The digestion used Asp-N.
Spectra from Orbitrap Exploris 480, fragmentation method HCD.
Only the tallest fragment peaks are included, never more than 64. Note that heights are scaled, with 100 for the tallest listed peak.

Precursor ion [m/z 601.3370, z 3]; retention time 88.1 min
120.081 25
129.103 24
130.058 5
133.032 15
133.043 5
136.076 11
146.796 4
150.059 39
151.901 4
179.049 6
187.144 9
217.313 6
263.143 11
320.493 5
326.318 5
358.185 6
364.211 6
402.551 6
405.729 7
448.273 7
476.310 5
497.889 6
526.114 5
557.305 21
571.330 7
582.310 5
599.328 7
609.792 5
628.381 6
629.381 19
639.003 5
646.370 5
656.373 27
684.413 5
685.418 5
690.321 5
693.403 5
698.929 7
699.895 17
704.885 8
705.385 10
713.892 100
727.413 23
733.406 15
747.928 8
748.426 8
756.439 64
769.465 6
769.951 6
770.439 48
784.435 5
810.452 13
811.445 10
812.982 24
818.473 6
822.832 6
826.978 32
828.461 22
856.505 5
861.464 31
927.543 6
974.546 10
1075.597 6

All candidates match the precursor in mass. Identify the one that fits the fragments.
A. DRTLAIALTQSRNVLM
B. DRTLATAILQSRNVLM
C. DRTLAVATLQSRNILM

Option C: DRTLAVATLQSRNILM. b and y ions matched: 5 for A, 5 for B and 15 for C.

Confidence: 99%
Peak annotations: y1 (150.059), y2 (263.143), int. SRN (358.185), b7++ (364.211), b8-H2O++ (405.729), b5 (557.305), a6 (628.381), y5 (646.370), b6 (656.373), b13-H2O++ (704.885), b13-NH3++ (705.385), b13++ (713.892), b7 (727.413), y6 (733.406), b14++ (770.439), b8-H2O (810.452), b15-NH3++ (818.473), b15++ (826.978), b8 (828.461), y7 (861.464), y8 (974.546), y9 (1075.597)